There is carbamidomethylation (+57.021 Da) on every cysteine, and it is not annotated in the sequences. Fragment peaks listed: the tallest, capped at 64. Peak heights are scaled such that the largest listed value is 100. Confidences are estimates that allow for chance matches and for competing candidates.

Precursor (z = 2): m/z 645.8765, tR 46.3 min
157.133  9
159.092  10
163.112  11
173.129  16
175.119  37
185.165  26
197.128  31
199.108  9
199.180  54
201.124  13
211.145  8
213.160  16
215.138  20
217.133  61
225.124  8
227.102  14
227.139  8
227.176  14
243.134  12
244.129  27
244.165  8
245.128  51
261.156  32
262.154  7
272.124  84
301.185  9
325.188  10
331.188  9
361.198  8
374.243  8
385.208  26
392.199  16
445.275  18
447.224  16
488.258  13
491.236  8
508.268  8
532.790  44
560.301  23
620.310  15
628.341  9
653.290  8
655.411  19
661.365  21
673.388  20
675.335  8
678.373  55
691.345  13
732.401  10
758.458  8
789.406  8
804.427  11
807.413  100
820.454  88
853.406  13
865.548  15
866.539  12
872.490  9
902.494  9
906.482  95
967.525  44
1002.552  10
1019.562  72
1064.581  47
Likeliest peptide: LIPFFLDAINK
Match confidence: firm, 99%
Competing matches: n/a
Calculated mass: 1289.7384 Da; Explained intensity: 31%; Source protein: CYP72A56 (LOC107764227, A1XEL9); Protein positions: 80-90; Neutral mass: 1289.738 Da; Order not shown by the fragments: N10-K11
Interpreted peaks: 199.18 [a2], 227.18 [b2], 244.13 [y2-NH3], 261.16 [y2], 374.24 [y3], 392.20 [int PFF], 445.28 [y4], 447.22 [int FLDA], 532.79 [y9^2+], 560.30 [y5], 620.31 [int PFFLD], 673.39 [y6], 691.35 [int PFFLDA], 820.45 [y7], 967.53 [y8], 1064.58 [y9]

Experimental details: Sample: Nicotiana benthamiana. The sample: material: leaf; treatment: biotin labelling; extract: streptavidin enrichment of biotinylated proteins. The proteins underwent trypsin digestion. Peptides were fragmented with HCD and the spectra were recorded on Q Exactive.